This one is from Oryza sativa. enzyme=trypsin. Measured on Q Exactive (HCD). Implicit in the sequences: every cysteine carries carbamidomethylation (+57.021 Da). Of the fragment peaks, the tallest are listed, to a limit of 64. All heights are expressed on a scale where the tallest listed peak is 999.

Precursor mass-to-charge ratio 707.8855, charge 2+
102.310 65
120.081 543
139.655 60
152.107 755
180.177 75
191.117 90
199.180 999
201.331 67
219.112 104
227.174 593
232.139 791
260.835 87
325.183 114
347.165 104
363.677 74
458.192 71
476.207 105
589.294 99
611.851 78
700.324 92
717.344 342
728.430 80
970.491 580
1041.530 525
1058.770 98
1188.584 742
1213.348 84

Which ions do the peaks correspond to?
y2 at 232.139 | y3 at 347.165 | y4 at 476.207 | y5 at 589.294 | y6 at 717.344 | y8 at 970.491 | y9 at 1041.530 | y10 at 1188.584 | b2 at 227.174 | y4-H2O at 458.192 | y6-NH3 at 700.324 | a2 at 199.180 | internal FA-CO at 191.117 | internal FA at 219.112 | internal K(+68.03)Q at 325.183 | Imm-F at 120.081

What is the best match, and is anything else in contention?
LIFAGK(+68.03)QLEDGR 99%

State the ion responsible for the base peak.
m/z 199.180: a2, the first 2 residues (LI), charge 1+, minus CO.

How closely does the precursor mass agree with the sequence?
theoretical_mz=707.8881; error=-3.6 ppm.